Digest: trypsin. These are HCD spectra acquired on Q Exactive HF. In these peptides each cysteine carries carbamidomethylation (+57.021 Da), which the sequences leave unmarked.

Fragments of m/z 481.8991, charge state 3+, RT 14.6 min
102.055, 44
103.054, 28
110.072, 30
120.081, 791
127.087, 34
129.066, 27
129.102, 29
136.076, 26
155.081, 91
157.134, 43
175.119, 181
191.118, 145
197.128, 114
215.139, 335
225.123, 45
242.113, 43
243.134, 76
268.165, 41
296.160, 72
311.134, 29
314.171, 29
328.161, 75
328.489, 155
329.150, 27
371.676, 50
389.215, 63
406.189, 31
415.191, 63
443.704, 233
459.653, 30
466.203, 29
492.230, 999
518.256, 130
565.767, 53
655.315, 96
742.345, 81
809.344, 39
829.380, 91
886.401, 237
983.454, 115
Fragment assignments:
y1+ 175.119
y3+ 389.215
y4+ 518.256
y5+ 655.315
y5++ 328.161
y6+ 742.345
y6++ 371.676
y7+ 829.380
y7++ 415.191
y8+ 886.401
y8++ 443.704
y9+ 983.454
y9++ 492.230
y10++ 565.767
b2+ 243.134
b3+ 314.171
y7-H2O++ 406.189
b2-H2O+ 225.123
b3-H2O+ 296.160
a1+ 102.055
a2+ 215.139
PG-CO internal 127.087
PG internal 155.081
PGS internal 242.113
PGSSH internal 466.203
H immonium 110.072
F immonium 120.081
Interpretation: ELAFPGSSHEVDR
Est. probability: 0.99
PTMs: none; Chemical formula: C62H94N18O22; Calculated mass: 1442.6790 Da; Precursor error: -2.4 ppm; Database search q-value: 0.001; Neutral mass: 1442.675 Da; Residues whose order the peaks leave open: E1-L2, V11-D12